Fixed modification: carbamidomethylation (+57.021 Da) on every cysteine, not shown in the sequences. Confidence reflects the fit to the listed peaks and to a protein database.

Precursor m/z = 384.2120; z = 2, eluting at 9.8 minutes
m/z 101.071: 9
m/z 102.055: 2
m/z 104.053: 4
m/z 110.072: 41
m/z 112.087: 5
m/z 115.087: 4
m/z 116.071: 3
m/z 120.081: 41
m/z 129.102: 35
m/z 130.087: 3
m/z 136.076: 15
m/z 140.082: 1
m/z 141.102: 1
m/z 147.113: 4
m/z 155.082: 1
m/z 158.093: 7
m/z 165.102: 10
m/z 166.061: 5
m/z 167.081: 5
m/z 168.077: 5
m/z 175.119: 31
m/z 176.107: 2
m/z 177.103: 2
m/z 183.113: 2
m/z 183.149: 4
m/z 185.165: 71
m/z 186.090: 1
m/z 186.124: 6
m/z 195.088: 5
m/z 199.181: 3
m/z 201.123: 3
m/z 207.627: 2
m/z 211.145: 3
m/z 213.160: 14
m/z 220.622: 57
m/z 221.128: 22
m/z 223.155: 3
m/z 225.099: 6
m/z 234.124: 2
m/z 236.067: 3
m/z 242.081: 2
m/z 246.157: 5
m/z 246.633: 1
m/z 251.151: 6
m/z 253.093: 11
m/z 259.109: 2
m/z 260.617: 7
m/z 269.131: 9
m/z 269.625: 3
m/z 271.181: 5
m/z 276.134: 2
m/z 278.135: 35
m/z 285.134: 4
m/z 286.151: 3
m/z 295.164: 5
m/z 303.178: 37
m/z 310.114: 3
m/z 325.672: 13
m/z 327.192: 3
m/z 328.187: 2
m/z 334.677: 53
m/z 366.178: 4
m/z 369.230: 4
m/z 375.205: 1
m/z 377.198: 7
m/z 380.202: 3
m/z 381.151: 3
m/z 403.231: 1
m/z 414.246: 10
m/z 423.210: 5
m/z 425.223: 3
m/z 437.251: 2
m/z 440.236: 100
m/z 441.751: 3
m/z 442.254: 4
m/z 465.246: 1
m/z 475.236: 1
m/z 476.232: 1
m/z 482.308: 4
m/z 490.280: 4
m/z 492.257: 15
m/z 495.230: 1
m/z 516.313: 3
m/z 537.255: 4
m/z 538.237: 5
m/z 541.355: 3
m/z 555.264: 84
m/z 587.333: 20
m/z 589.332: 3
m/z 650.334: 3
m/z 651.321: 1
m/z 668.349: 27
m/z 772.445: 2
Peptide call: VIDHGAR - 75%
Neutral mass: 766.409 Da
Annotation:
175.119 y1
246.157 y2
303.178 y3
440.236 y4
220.622 y4 2+
555.264 y5
278.135 y5 2+
668.349 y6
334.677 y6 2+
213.160 b2
328.187 b3
465.246 b4
158.093 y1-NH3
286.151 y3-NH3
423.210 y4-NH3
537.255 y5-H2O
538.237 y5-NH3
269.131 y5-H2O 2+
269.625 y5-NH3 2+
650.334 y6-H2O
651.321 y6-NH3
325.672 y6-H2O 2+
185.165 a2
437.251 a4
375.205 p-H2O 2+
195.088 internal HG
225.099 internal DH-CO
253.093 internal DH
310.114 internal DHG
366.178 internal IDH
381.151 internal DHGA
110.072 imm H
112.087 imm R-NH3

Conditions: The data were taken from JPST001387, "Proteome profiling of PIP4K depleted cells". The sample comes from Homo sapiens. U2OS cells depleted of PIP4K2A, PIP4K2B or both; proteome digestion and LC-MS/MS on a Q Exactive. The digest was prepared with trypsin. Spectra from Q Exactive.